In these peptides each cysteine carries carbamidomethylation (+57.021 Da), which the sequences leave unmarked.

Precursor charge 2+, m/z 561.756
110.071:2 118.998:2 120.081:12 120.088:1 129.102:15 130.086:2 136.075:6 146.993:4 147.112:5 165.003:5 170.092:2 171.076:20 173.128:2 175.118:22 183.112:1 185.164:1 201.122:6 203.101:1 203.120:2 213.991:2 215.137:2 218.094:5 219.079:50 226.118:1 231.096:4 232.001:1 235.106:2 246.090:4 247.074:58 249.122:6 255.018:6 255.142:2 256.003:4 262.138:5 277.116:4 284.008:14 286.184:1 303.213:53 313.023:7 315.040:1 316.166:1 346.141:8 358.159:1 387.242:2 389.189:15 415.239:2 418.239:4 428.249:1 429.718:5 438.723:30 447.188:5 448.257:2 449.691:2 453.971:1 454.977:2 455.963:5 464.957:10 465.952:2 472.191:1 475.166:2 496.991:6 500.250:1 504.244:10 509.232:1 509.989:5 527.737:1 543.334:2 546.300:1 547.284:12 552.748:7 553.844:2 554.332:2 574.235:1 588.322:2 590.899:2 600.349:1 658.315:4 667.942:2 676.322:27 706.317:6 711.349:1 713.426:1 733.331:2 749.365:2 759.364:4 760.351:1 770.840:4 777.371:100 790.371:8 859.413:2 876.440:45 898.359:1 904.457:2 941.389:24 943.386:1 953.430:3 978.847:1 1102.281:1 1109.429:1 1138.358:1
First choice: N(deam)MVTEEDKR (prob. 0.99)
Theoretical neutral mass: 1121.5023 Da | Intensity explained: 64% | Bonds covered: 8 of 8 | Source protein: Eukaryotic initiation factor 4A-I (EIF4A1, P60842) | Residues: 374-382 | Species: Homo sapiens
Annotation: internal VT-CO = 173.128, y1 = 175.118, internal VT-H2O = 183.112, internal VT = 201.122, internal TE-CO = 203.101, a2 = 219.079, internal TE = 231.096, b2 = 247.074, y2-NH3 = 286.184, y2 = 303.213, b3 = 346.141, y6 2+ = 389.189, y3 = 418.239, y7-H2O 2+ = 429.718, y7 2+ = 438.723, b4 = 447.188, internal TEED = 475.166, y8 2+ = 504.244, y4 = 547.284, parent-H2O 2+ = 552.748, y5-H2O = 658.315, y5 = 676.322, y6-H2O = 759.364, y6-NH3 = 760.351, y6 = 777.371, y7-NH3 = 859.413, y7 = 876.440

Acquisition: Sampled organism(s): Homo sapiens. Note that fragmentation was by HCD.